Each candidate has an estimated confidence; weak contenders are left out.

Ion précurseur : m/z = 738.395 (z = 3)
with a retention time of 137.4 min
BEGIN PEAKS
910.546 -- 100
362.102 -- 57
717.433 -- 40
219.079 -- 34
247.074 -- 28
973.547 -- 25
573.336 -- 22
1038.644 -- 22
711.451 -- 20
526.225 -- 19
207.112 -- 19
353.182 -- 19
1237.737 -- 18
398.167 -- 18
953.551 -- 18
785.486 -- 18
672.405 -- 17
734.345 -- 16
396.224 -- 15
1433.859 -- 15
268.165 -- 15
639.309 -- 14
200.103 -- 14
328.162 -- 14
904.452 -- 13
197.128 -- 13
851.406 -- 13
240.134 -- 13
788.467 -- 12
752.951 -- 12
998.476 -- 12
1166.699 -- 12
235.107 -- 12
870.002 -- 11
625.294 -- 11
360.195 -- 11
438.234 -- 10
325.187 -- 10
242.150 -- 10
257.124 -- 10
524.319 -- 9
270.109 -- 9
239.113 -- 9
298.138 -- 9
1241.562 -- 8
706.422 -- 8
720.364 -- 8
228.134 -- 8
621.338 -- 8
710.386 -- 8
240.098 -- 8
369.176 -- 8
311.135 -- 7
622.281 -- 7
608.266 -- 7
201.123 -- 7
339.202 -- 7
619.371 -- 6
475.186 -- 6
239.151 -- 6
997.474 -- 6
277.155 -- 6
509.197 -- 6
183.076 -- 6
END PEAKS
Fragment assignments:
mz,ion
219.079,a2
240.134,internal AAP
247.074,b2
268.165,internal APV
339.202,internal PLQ
362.102,b3
396.224,internal PVAQ
475.186,b4
524.319,internal PVAQK
619.371,y11^2
717.433,y13^2
752.951,y14^2
788.467,y15^2
870.002,y16^2
910.546,y8
1038.644,y9
1166.699,y10
1237.737,y11
1433.859,y13
Likeliest peptide: DMDLYAAPVAQKPLQVALNR (0.99)
Elemental formula: C98H161N27O29S
Theoretical neutral mass: 2212.1674 Da
Matched intensity: 45%
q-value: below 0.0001
Species: Chlorobaculum tepidum
Order not shown by the fragments: D1-M2, P8-V9, P13-R20
Apparently also in the isolation window: LNEM(ox)GMLVGEIVR, charge 2, m/z 738.88; its peaks: b2 228.134, y5 573.336, y6 672.405, y7 785.486, y9 973.547

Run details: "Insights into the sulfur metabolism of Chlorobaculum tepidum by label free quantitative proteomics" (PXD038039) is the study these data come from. Sample organism: Chlorobaculum tepidum TLS. Proteolysis was carried out with trypsin. MS/MS fragmentation: HCD.